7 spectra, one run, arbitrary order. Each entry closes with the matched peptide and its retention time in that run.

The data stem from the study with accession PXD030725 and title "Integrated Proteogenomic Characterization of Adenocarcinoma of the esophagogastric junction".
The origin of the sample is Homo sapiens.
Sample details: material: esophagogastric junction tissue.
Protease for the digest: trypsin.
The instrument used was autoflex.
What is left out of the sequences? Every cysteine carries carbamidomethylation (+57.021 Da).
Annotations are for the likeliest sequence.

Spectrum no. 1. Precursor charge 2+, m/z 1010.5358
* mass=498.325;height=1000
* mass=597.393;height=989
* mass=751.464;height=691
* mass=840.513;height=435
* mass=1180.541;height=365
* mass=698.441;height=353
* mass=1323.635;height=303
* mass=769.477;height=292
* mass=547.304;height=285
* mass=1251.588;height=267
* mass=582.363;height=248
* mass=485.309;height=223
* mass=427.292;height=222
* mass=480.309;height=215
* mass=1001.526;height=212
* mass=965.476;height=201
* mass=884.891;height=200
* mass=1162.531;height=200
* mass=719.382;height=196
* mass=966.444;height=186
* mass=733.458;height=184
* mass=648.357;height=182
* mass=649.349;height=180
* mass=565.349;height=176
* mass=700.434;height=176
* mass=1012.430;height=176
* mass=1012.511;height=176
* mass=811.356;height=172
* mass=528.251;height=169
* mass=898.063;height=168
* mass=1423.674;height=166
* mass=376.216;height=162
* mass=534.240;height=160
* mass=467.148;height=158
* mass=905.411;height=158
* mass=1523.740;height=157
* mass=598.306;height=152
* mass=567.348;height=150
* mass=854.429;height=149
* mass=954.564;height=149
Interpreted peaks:
427.292  b_4
480.309  b_5-H2O
498.325  b_5
547.304  y_5
597.393  b_6
648.357  y_6
698.441  b_7
719.382  y_7
751.464  b_8-H2O
769.477  b_8
840.513  b_9
954.564  b_10
965.476  y_9
1001.526  parent-H2O(2+)
1162.531  y_11-H2O
1180.541  y_11
1251.588  y_12
1423.674  y_14
Putative peptide: SIILAVTAANTDMATSEALK
Probability correct: 0.99
Competing matches: n/a
RT: 67.7 min

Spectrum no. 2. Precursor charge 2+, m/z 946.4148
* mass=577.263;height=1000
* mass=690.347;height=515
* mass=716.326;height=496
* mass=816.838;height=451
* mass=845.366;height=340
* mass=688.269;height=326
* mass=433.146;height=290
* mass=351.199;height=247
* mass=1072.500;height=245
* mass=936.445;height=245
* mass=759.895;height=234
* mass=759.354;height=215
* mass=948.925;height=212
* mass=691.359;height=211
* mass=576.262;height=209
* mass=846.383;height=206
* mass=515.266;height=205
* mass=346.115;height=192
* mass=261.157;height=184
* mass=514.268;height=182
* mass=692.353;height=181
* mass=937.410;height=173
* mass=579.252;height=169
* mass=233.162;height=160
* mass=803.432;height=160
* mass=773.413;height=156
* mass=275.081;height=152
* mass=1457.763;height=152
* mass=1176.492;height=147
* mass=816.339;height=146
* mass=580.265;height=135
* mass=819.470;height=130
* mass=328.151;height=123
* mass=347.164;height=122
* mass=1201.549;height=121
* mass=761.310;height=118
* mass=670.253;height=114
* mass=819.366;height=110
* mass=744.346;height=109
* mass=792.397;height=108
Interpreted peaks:
233.162  a_2
261.157  b_2
351.199  y_3
514.268  y_4
576.262  b_5
716.326  y_6
816.339  y_14(2+)
845.366  y_7
937.410  parent-H2O(2+)
1072.500  y_9
1176.492  b_10
1201.549  y_10
Putative peptide: FIAEDDENLESDYFGK
Probability correct: 0.99
Competing matches: n/a
RT: 54.3 min

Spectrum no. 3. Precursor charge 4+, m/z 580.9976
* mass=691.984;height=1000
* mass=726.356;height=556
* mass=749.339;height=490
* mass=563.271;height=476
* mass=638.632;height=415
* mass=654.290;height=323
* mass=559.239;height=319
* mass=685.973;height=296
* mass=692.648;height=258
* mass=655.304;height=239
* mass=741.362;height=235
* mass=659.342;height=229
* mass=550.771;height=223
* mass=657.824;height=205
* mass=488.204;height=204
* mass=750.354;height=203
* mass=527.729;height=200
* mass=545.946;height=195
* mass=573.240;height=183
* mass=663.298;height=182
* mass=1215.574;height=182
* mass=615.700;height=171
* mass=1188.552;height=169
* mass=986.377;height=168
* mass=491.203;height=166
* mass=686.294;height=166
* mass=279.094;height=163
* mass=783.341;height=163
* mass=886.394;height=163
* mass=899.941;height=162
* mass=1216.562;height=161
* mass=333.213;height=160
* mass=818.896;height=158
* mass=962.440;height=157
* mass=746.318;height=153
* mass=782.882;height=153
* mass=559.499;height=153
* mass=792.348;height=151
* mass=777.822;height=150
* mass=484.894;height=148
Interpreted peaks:
333.213  y_3
545.946  y_14(3+)
550.771  y_9(2+)
563.271  y_5
638.632  y_16(3+)
657.824  y_11(2+)
691.984  y_17(3+)
726.356  y_12(2+)
749.339  y_6
777.822  b_13-H2O(2+)
782.882  y_13(2+)
886.394  y_7
899.941  y_15(2+)
986.377  b_16-NH3(2+)
1215.574  y_10
Putative peptide: SCCDYALHVDITHWN[Deamidated]DSVK
Probability correct: 0.95
Competing matches: n/a
RT: 52.1 min

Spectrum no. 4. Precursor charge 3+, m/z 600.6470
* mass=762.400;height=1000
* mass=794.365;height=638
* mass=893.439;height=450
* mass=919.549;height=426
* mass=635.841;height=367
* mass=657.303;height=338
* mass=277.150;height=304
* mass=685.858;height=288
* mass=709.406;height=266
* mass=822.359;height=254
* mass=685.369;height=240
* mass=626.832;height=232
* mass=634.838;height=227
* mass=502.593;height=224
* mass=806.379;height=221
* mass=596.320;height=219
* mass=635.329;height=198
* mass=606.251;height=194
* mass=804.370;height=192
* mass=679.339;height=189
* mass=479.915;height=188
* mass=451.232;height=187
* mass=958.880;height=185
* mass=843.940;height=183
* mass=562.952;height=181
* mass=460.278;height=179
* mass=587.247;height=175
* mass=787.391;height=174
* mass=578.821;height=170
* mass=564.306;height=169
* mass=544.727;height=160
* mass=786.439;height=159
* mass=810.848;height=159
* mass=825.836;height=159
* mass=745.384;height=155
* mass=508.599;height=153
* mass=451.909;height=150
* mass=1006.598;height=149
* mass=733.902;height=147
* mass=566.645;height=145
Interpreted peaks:
277.150  b_2
460.278  y_8(2+)
596.320  y_5
634.838  y_11(2+)
685.369  y_12(2+)
709.406  y_6
733.902  y_13(2+)
762.400  y_14(2+)
794.365  b_7
843.940  y_15(2+)
919.549  y_8
1006.598  y_9
Putative peptide: LYGPTN[Deamidated]FSPIINHVAR
Probability correct: 0.95
Competing matches: n/a
RT: 61.3 min

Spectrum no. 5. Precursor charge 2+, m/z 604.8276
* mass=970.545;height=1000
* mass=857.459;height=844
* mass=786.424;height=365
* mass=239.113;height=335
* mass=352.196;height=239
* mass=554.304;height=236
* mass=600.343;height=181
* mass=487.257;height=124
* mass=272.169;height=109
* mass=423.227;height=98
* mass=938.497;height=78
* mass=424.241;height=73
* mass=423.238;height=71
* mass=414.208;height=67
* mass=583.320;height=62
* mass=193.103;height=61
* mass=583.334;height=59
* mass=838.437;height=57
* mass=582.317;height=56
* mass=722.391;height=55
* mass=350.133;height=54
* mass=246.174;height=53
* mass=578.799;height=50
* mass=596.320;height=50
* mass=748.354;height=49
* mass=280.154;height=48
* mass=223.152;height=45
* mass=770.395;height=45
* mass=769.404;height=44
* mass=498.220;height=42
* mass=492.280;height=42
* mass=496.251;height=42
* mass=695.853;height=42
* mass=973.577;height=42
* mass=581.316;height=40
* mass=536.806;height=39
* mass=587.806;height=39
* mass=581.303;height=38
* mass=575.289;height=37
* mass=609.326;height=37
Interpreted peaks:
239.113  b_2
272.169  y_2
352.196  b_3
423.238  b_4
487.257  y_4
554.304  y_9(2+)
583.320  y_5-NH3
596.320  parent-NH3(2+)
600.343  y_5
722.391  b_6
769.404  y_6-NH3
786.424  y_6
857.459  y_7
970.545  y_8
Putative peptide: THLAWINTPR
Probability correct: 0.99
Competing matches: n/a
RT: 34.9 min

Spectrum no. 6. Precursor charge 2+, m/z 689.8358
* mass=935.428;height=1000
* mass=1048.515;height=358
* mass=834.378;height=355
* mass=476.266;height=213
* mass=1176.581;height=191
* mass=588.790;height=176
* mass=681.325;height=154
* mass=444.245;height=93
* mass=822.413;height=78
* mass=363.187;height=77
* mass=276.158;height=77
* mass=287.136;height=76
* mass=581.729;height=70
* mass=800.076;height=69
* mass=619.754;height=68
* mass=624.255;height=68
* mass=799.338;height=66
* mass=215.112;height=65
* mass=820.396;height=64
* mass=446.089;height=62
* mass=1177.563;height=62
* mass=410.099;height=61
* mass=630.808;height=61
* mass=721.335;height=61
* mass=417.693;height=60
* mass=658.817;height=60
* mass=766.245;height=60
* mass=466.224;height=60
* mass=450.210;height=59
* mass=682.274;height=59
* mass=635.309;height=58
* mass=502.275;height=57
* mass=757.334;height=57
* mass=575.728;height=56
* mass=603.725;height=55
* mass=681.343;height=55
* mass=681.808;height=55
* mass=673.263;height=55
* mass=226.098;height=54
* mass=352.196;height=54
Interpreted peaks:
276.158  y_2
363.187  y_3
417.693  y_7(2+)
444.245  b_4
476.266  y_4
588.790  y_10(2+)
630.808  y_11-NH3(2+)
681.325  parent-NH3(2+)
757.334  b_7-NH3
834.378  y_7
935.428  y_8
1048.515  y_9
1176.581  y_10
Putative peptide: TTQLTNDELSEK
Probability correct: 0.99
Competing matches: n/a
RT: 19.4 min

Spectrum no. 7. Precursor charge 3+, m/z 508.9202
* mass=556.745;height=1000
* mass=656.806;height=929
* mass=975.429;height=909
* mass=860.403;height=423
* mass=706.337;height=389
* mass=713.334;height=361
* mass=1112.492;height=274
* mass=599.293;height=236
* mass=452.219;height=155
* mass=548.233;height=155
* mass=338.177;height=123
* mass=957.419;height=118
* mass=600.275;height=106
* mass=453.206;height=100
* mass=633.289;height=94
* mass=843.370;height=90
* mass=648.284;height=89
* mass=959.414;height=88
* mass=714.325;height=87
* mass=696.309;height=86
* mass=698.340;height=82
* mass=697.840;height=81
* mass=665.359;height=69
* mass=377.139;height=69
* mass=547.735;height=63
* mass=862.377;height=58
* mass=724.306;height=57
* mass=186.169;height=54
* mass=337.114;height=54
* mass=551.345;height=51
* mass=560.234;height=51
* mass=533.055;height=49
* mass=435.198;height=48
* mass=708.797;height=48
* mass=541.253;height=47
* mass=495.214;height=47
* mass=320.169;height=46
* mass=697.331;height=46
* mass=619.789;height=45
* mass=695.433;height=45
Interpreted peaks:
320.169  y_2-H2O
338.177  y_2
435.198  y_3-NH3
452.219  y_3
453.206  SIHD internal
547.735  y_8-H2O(2+)
548.233  y_8-NH3(2+)
556.745  y_8(2+)
599.293  y_4
648.284  y_10-NH3(2+)
656.806  y_10(2+)
665.359  b_6
696.309  y_5-NH3
697.331  y_11-H2O(2+)
706.337  y_11(2+)
713.334  y_5
843.370  y_6-NH3
860.403  y_6
957.419  y_7-H2O
975.429  y_7
1112.492  y_8
Putative peptide: LVSIHDFNFNYR
Probability correct: 0.99
Competing matches: n/a
RT: 54.8 min